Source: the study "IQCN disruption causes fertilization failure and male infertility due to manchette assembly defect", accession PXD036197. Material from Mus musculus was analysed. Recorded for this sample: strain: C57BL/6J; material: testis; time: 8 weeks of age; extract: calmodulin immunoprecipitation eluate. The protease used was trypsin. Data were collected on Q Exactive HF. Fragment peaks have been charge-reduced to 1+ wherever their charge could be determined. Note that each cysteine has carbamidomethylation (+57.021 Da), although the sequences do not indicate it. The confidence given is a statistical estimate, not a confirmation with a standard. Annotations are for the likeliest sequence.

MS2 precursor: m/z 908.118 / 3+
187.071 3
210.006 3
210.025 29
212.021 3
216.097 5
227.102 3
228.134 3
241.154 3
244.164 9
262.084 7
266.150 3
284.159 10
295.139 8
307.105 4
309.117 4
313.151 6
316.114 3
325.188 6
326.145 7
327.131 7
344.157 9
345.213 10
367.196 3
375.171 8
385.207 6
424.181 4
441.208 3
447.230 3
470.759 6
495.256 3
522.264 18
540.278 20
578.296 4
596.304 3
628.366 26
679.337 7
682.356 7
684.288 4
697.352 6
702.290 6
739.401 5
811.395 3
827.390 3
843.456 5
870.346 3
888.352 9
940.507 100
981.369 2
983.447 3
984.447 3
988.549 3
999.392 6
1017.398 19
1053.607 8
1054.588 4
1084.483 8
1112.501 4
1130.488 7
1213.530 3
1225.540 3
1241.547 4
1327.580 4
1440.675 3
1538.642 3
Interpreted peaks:
y2	244.16
y3	345.21
y6	628.37
y8	843.46
y9	940.51
y9++	470.76
y10	1053.61
b2	216.10
b3	344.16
b4	441.21
b5	540.28
b12	1241.55
y7-NH3	739.40
b3-H2O	326.15
b3-NH3	327.13
b4-NH3	424.18
b5-H2O	522.26
b15-H2O	1538.64
int EG	187.07
int PE	227.10
int PSV-H2O	266.15
int PSV	284.16
int SQP-H2O	295.14
int SQP	313.15
int EGE	316.11
int QPV	325.19
int PSVT	385.21
int PSQPSV	596.30
Candidate: QSQPVPESTSAEGEELLPSQPSVTPK (90%)
Formula: C116H188N30O45
Calculated mass: 2721.3345 Da
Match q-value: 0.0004
Protein: Acrosomal protein KIAA1210 (Kiaa1210, E9Q0C6)
Location: 946-971
Taxon: Mus musculus
Observed mass: 2721.332 Da
Specificity: one end was not made by the enzyme
Order not shown by the fragments: Q1-S2, P6-E12, G13-L16, S19-Q20, P21-V23, P25-K26